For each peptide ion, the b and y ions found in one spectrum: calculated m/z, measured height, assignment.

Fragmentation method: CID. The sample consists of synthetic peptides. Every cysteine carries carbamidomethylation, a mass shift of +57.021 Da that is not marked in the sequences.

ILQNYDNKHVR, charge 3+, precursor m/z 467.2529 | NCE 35
175.119:0.03 y(1)
206.127:0.03 y(3)++
227.175:0.38 b(2)
270.174:0.01 y(4)++
274.187:0.03 y(2)
327.196:0.28 y(5)++
355.234:0.07 b(3)
384.709:0.05 y(6)++
411.246:0.16 y(3)
469.277:0.01 b(4)
495.256:0.01 b(8)++
539.341:0.01 y(4)
563.786:0.01 b(9)++
613.320:0.02 b(10)++
632.340:0.02 b(5)
643.834:1.00 y(10)++
653.384:0.04 y(5)
747.367:0.06 b(6)
768.411:0.02 y(6)
861.410:0.01 b(7)
931.474:0.01 y(7)
989.505:0.01 b(8)
1045.517:0.01 y(8)
1126.564:0.01 b(9)

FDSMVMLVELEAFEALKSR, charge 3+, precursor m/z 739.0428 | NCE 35
252.169:0.01 y(4)++
262.151:0.02 y(2)
263.103:0.09 b(2)
350.135:0.05 b(3)
352.208:0.01 y(6)++
425.743:0.02 y(7)++
461.261:0.01 y(8)++
481.175:0.02 b(4)
503.330:0.01 y(4)
525.783:0.04 y(9)++
574.367:0.03 y(5)
580.244:0.09 b(5)
582.325:0.06 y(10)++
646.846:0.15 y(11)++
696.380:0.24 y(12)++
703.410:0.04 y(6)
711.284:0.22 b(6)
752.922:0.14 y(13)++
818.442:0.83 y(14)++
824.368:0.05 b(7)
850.478:0.04 y(7)
867.977:0.77 y(15)++
921.515:0.02 y(8)
923.437:0.01 b(8)
977.013:1.00 y(17)++
977.489:1.00 b(17)++
1021.005:0.02 b(18)++
1034.526:0.06 y(18)++
1050.558:0.01 y(9)
1052.479:0.06 b(9)
1163.642:0.01 y(10)
1165.563:0.03 b(10)
1292.684:0.01 y(11)
1294.606:0.01 b(11)
1365.643:0.01 b(12)
1391.753:0.02 y(12)
1512.711:0.01 b(13)
1825.875:0.01 b(16)

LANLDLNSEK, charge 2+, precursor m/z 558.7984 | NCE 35
185.128:0.17 b(2)
276.155:0.02 y(2)
299.171:0.28 b(3)
353.174:0.01 y(6)++
363.187:0.11 y(3)
409.716:0.01 y(7)++
412.255:0.20 b(4)
466.738:0.39 y(8)++
477.230:0.21 y(4)
502.256:0.07 y(9)++
527.282:0.14 b(5)
590.314:0.26 y(5)
640.366:0.06 b(6)
705.341:0.94 y(6)
754.409:0.04 b(7)
818.425:0.33 y(7)
841.441:0.01 b(8)
932.468:1.00 y(8)
970.484:0.03 b(9)
1003.505:0.12 y(9)

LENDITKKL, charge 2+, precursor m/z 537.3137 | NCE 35
243.134:0.04 b(2)
245.173:0.07 y(4)++
260.197:0.07 y(2)
301.715:0.01 y(5)++
357.177:0.02 b(3)
359.229:0.03 y(6)++
388.292:0.18 y(3)
407.719:0.07 b(7)++
416.250:0.10 y(7)++
471.766:1.00 b(8)++
472.204:0.31 b(4)
480.772:0.38 y(8)++
489.340:0.10 y(4)
585.288:0.01 b(5)
602.424:0.05 y(5)
686.336:0.02 b(6)
717.451:0.03 y(6)
814.430:0.06 b(7)
831.493:0.02 y(7)
942.525:0.20 b(8)
960.536:0.02 y(8)

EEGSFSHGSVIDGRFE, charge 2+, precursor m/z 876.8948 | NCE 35
259.092:0.01 b(2)
295.129:0.02 y(2)
316.114:0.01 b(3)
403.146:0.01 b(4)
416.167:0.01 b(8)++
451.230:0.02 y(3)
490.246:0.03 y(9)++
508.251:1.00 y(4)
509.217:0.32 b(10)++
550.214:0.02 b(5)
558.775:0.14 y(10)++
602.291:0.09 y(11)++
623.273:0.33 b(12)++
623.278:0.33 y(5)
637.246:0.02 b(6)
675.826:0.08 y(12)++
719.341:0.11 y(13)++
729.834:0.15 b(14)++
736.362:0.31 y(6)
747.852:0.58 y(14)++
774.305:0.18 b(7)
803.368:0.27 b(15)++
812.374:0.16 y(15)++
831.327:0.06 b(8)
835.431:0.15 y(7)
918.359:0.05 b(9)
922.463:0.18 y(8)
979.484:0.70 y(9)
1017.427:0.12 b(10)
1116.543:0.33 y(10)
1130.511:0.14 b(11)
1203.575:0.26 y(11)
1245.538:0.43 b(12)
1302.560:0.01 b(13)
1350.644:0.04 y(12)
1437.676:0.01 y(13)
1458.661:0.01 b(14)
1494.697:0.01 y(14)
1605.729:0.01 b(15)

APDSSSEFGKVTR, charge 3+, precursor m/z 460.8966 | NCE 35
169.097:0.05 b(2)
175.119:0.01 y(1)
188.121:0.01 y(3)++
252.169:0.01 y(4)++
276.167:0.01 y(2)
280.679:0.01 y(5)++
284.124:0.03 b(3)
354.214:0.11 y(6)++
371.156:0.01 b(4)
375.235:0.02 y(3)
462.251:0.01 y(8)++
503.330:0.01 y(4)
503.727:0.01 b(10)++
505.767:0.10 y(9)++
545.220:0.01 b(6)
549.283:0.23 y(10)++
553.262:0.01 b(11)++
560.352:0.02 y(5)
603.786:0.01 b(12)++
606.796:1.00 y(11)++
655.323:0.12 y(12)++
674.263:0.01 b(7)
707.420:0.01 y(6)
821.331:0.01 b(8)
836.462:0.01 y(7)
878.353:0.01 b(9)
923.495:0.01 y(8)
1006.448:0.01 b(10)
1010.527:0.01 y(9)
1097.559:0.01 y(10)

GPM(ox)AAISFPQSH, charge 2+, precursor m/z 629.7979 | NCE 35
243.109:0.03 y(2)
302.117:0.03 b(3)
351.664:0.01 y(6)++
371.167:0.02 y(3)
373.154:0.11 b(4)
408.206:0.01 y(7)++
444.191:0.40 b(5)
468.220:0.69 y(4)
479.243:0.01 y(9)++
552.761:0.05 y(10)++
557.275:0.70 b(6)
601.287:0.10 y(11)++
615.289:0.60 y(5)
644.307:0.24 b(7)
702.321:1.00 y(6)
791.376:0.28 b(8)
815.405:0.63 y(7)
886.442:0.23 y(8)
888.428:0.02 b(9)
957.479:0.12 y(9)
1016.487:0.02 b(10)
1103.519:0.01 b(11)
1104.514:0.03 y(10)

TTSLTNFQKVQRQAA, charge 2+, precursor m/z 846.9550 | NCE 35
289.151:0.01 y(3)
290.135:0.01 b(3)
403.219:0.02 b(4)
445.252:0.34 y(4)
504.266:0.04 b(5)
511.269:0.02 b(9)++
538.304:0.06 y(9)++
573.310:0.81 y(5)
595.325:0.30 y(10)++
618.309:0.07 b(6)
645.849:0.33 y(11)++
672.379:1.00 y(6)
702.391:0.57 y(12)++
702.883:0.57 b(12)++
745.907:0.94 y(13)++
765.378:0.14 b(7)
766.913:0.59 b(13)++
796.431:0.17 y(14)++
800.474:0.76 y(7)
802.431:0.69 b(14)++
893.436:0.10 b(8)
928.532:0.62 y(8)
1021.531:0.12 b(9)
1075.601:0.59 y(9)
1120.600:0.47 b(10)
1189.644:0.54 y(10)
1248.658:0.23 b(11)
1290.691:0.42 y(11)
1403.775:0.03 y(12)
1404.759:0.13 b(12)
1490.807:0.05 y(13)

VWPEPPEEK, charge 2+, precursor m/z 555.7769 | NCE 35
276.155:0.01 y(2)
286.155:0.35 b(2)
300.155:0.01 y(5)++
383.208:0.01 b(3)
405.198:0.01 y(3)
413.203:0.61 y(7)++
502.251:0.01 y(4)
506.243:0.01 y(8)++
512.250:0.02 b(4)
599.304:0.07 y(5)
609.303:0.01 b(5)
706.356:0.01 b(6)
728.346:0.01 y(6)
825.399:1.00 y(7)
835.398:0.01 b(7)
964.441:0.01 b(8)
1011.478:0.01 y(8)

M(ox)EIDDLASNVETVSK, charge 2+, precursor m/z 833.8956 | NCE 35
234.145:0.02 y(2)
277.085:0.09 b(2)
333.213:0.06 y(3)
390.169:0.27 b(3)
432.227:0.01 y(8)++
434.261:0.18 y(4)
505.196:0.12 b(4)
524.288:0.01 y(10)++
563.304:0.28 y(5)
620.223:0.26 b(5)
639.315:0.02 y(12)++
662.372:0.20 y(6)
695.857:0.03 y(13)++
733.307:0.33 b(6)
776.415:0.37 y(7)
804.344:0.38 b(7)
863.447:0.99 y(8)
891.376:0.10 b(8)
934.484:1.00 y(9)
1005.419:0.04 b(9)
1047.568:0.30 y(10)
1104.488:0.18 b(10)
1162.595:0.22 y(11)
1233.530:0.14 b(11)
1277.622:0.55 y(12)
1334.578:0.06 b(12)
1390.706:0.20 y(13)
1433.646:0.14 b(13)
1519.749:0.01 y(14)
1520.678:0.05 b(14)

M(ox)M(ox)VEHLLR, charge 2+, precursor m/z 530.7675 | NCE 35
175.119:0.19 y(1)
269.677:0.03 y(4)++
288.203:0.32 y(2)
295.078:0.32 b(2)
334.198:0.02 y(5)++
383.732:0.10 y(6)++
387.170:0.02 b(6)++
394.146:0.18 b(3)
401.287:0.30 y(3)
443.712:0.02 b(7)++
457.250:0.16 y(7)++
523.189:0.21 b(4)
538.346:0.58 y(4)
660.248:0.13 b(5)
667.389:0.90 y(5)
766.457:1.00 y(6)
773.332:0.17 b(6)
886.416:0.28 b(7)
913.492:0.07 y(7)

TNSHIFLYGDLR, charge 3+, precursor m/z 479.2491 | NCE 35
175.119:0.01 y(1)
202.119:0.01 y(3)++
216.098:0.03 b(2)
220.598:0.01 b(4)++
230.629:0.01 y(4)++
277.140:0.02 b(5)++
288.203:0.36 y(2)
312.161:0.57 y(5)++
350.674:0.06 b(6)++
368.703:0.12 y(6)++
403.230:0.11 y(3)
407.216:0.31 b(7)++
440.189:0.02 b(4)
442.237:0.06 y(7)++
460.251:1.00 y(4)
488.748:0.17 b(8)++
498.779:0.01 y(8)++
517.259:0.05 b(9)++
553.273:0.06 b(5)
567.309:0.02 y(9)++
574.772:0.24 b(10)++
610.825:0.35 y(10)++
623.315:0.80 y(5)
631.314:0.01 b(11)++
667.846:0.07 y(11)++
700.341:0.17 b(6)
736.399:0.13 y(6)
813.425:0.40 b(7)
883.467:0.01 y(7)
976.489:0.01 b(8)
996.551:0.01 y(8)
1148.537:0.01 b(10)